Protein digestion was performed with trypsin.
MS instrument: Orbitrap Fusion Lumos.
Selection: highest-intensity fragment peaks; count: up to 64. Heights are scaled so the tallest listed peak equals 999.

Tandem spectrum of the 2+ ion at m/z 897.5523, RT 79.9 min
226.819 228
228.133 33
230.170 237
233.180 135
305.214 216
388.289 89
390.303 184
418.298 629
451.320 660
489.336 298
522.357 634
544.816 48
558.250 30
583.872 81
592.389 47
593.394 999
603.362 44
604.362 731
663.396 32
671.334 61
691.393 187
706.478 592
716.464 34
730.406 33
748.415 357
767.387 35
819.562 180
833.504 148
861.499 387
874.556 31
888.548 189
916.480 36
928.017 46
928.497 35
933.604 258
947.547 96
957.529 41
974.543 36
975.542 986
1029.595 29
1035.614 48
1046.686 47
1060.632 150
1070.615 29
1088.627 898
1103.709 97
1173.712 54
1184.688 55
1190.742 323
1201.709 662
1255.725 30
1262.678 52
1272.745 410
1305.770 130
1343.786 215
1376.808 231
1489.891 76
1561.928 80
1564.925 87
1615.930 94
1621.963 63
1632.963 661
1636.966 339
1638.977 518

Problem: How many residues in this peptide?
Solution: Residue count: 12.

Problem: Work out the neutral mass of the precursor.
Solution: Subtract 1.00728 from the m/z and multiply the result by 2: 1793.090 Da.

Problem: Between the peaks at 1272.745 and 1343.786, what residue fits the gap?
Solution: The spacing comes out at 71.041. That corresponds to alanine (A), residue mass 71.037.

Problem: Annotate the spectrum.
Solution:
228.133  int(LN)
305.214  intact tag
390.303  a1
418.298  b1
451.320  y1
489.336  b2
522.357  y2
593.394  y3
604.362  b3
663.396  a4
691.393  b4
706.478  y4
730.406  b5-18
748.415  b5
819.562  y5
833.504  a6
861.499  b6
888.548  prec-18^2+
933.604  y6
947.547  a7
957.529  b7-18
975.542  b7
1046.686  y7
1060.632  a8
1070.615  b8-18
1088.627  b8
1103.709  y8
1173.712  y9-17
1184.688  b9-17
1190.742  y9
1201.709  b9
1255.725  b10-17
1272.745  b10
1305.770  y10
1343.786  b11
1376.808  y11

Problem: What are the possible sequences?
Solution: (tmtpro)-LADSGLNIIAAK(tmtpro)
Probability correct: 0.99